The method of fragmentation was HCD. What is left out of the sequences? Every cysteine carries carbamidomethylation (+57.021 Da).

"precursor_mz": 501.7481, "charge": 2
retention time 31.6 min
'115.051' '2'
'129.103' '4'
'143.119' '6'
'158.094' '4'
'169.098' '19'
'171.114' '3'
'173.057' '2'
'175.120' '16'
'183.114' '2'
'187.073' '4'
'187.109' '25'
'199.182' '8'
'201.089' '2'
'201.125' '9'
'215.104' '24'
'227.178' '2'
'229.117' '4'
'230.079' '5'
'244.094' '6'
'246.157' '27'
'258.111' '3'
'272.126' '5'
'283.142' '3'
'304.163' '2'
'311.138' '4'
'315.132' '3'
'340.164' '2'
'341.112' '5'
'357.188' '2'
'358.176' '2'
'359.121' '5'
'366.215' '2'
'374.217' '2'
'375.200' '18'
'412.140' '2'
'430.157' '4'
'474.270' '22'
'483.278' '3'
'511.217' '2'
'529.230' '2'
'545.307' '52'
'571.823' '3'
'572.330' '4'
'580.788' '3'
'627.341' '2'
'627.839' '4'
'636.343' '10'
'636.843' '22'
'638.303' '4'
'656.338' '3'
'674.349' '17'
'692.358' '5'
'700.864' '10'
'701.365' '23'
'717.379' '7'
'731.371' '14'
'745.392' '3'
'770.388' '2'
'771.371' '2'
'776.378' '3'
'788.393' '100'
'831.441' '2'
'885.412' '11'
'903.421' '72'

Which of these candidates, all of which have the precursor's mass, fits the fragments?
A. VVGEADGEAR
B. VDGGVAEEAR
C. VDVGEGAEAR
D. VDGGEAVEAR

(D)
Series b and y, matched ions: 4 for A, 9 for B, 6 for C and 12 for D.

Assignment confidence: 99%
Interpreted peaks: int. GG 115.05, int. AV-CO 143.12, y1-NH3 158.09, int. AV 171.11, int. DG 173.06, y1 175.12, int. GE 187.07, a2 187.11, int. EA 201.09, b2 215.10, int. DGG 230.08, int. GGE 244.09, y2 246.16, int. GEA 258.11, b3 272.13, b4-H2O 311.14, int. GGEA 315.13, y3-H2O 357.19, y3-NH3 358.18, int. DGGE 359.12, y3 375.20, y4 474.27, b6-H2O 511.22, b6 529.23, y5 545.31, y6-H2O 656.34, y6 674.35, y7 731.37, y8-H2O 770.39, y8-NH3 771.37, y8 788.39, y9-H2O 885.41, y9 903.42